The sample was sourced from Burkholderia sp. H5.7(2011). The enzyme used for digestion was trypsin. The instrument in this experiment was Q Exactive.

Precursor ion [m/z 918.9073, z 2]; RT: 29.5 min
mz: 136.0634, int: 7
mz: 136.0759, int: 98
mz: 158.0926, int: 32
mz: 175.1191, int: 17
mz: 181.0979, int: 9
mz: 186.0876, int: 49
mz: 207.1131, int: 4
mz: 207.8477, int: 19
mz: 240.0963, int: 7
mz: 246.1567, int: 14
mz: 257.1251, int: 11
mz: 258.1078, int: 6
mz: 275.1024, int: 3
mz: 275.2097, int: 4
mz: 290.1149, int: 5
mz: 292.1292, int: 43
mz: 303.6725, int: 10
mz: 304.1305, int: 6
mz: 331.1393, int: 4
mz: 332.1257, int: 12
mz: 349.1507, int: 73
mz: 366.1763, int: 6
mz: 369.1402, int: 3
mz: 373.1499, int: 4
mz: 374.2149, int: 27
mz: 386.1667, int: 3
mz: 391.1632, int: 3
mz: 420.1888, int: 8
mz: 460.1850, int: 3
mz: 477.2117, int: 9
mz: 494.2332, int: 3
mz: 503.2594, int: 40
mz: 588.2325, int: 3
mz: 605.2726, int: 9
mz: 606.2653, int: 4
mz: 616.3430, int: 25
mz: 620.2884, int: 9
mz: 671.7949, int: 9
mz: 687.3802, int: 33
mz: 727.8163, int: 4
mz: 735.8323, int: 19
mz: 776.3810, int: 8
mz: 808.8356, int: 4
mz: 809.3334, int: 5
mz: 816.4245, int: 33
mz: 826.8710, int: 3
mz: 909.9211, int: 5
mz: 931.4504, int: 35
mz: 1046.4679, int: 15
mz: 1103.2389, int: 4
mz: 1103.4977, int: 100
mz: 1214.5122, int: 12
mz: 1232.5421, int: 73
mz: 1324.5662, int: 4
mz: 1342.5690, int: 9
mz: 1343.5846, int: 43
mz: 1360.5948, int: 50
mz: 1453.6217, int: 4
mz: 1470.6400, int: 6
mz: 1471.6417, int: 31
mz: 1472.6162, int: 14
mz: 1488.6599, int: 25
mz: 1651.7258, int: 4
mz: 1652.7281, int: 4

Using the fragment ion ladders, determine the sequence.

The neutral mass of the precursor (m/z 918.9073, 2+) is 1835.800 Da.

y ladder, starting at 19.018 for water plus a proton, read from the C-terminus:
y1 175.1191: +156.1013 = R
y2 246.1567: +71.0376 = A
y3 374.2149: +128.0582 = Q
y4 503.2594: +129.0445 = E
y5 616.3430: +113.0836 = L/I
y6 687.3802: +71.0372 = A
y7 816.4245: +129.0443 = E
y8 931.4504: +115.0259 = D
y9 1046.4679: +115.0175 = D
y10 1103.4977: +57.0298 = G
y11 1232.5421: +129.0444 = E
y12 1360.5948: +128.0527 = Q
y13 1488.6599: +128.0651 = Q
y14 1651.7258: +163.0659 = Y
Subtracting the last y ion from MH+: 185.08 = possibly A + N, or G + Q (order not shown)

b ladder from the N-terminus, baseline proton = 1.007:
b2 186.0876: +185.0803 = possibly A + N, or G + Q (order not shown)
b3 349.1507: +163.0631 = Y
b4 477.2117: +128.0610 = Q
b5 605.2726: +128.0609 = Q

Together the steps give <185.0803>YQQEGDDEALEQAR, with each open stretch written as its mass. Mass does not tell L from I, so L stands for either.

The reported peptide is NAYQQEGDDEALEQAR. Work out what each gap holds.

NA accounts for the 185.0803 gap (calc. 185.080).
Peptide mass: 1835.792 Da (calculated).

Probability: 99%
Peak assignments:
imm. Y	136.08
a2	158.09
y1	175.12
b2	186.09
int(QE-H2O)	240.10
y2	246.16
int(QQ)	257.13
int(QE)	258.11
int(YQ)	292.13
b3-H2O	331.14
b3-NH3	332.13
b3	349.15
y3	374.21
int(QQE)	386.17
int(YQQ)	420.19
b4-NH3	460.19
b4	477.21
y4	503.26
b5	605.27
y5	616.34
y12-H2O^2	671.79
y6	687.38
y13-H2O^2	735.83
y7	816.42
y8	931.45
y9	1046.47
y10	1103.50
y11	1232.54
y12-NH3	1343.58
y12	1360.59
y13-H2O	1470.64
y13-NH3	1471.64
y13	1488.66
y14	1651.73
y14 isotope	1652.73